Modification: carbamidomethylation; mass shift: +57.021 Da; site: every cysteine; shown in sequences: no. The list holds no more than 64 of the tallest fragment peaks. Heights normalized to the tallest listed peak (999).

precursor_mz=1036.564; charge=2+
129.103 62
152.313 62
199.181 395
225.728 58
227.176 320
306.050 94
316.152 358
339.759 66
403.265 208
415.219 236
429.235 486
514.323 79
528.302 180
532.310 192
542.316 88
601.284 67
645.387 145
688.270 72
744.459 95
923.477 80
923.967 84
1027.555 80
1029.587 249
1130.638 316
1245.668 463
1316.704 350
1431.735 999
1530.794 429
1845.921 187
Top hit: IISDLVDADTGEVVLEAGKK
Est. probability: 0.99
Other candidates: -
Calculated monoisotopic mass: 2071.1049 Da
Matched intensity: 90%
Bonds covered: 12 of 19
From protein: DNA-directed RNA polymerase subunit beta (rpoB, Q57CP8)
Location: 259-278
Organism: Brucella abortus
Observed mass: 2071.113 Da
Order not fixed by the main ion series: S3-D4, G11-V13, A17-K20
Fragment assignments: 1431.735 [y14], 429.235 [b4], 1245.668 [y12], 1530.794 [y15], 199.181 [a2], 316.152 [internal ISD], 1316.704 [y13], 227.176 [b2], 1130.638 [y11], 1029.587 [y10], 415.219 [internal SDLV], 403.265 [y4], 532.310 [y5], 1845.921 [y18], 645.387 [y6], 744.459 [y7], 542.316 [b5], 1027.555 [prec-H2O²⁺], 923.477 [y18²⁺], 514.323 [a5], 129.103 [y1-H2O]

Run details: The origin of the sample is Brucella abortus. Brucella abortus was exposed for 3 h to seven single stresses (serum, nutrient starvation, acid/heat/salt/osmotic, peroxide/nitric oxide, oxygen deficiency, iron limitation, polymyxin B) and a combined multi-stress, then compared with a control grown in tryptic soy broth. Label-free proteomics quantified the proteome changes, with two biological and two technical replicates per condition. Experimental condition: strain: 104-M; material: cells. Proteins were proteolysed with trypsin. Which instrument? Q Exactive.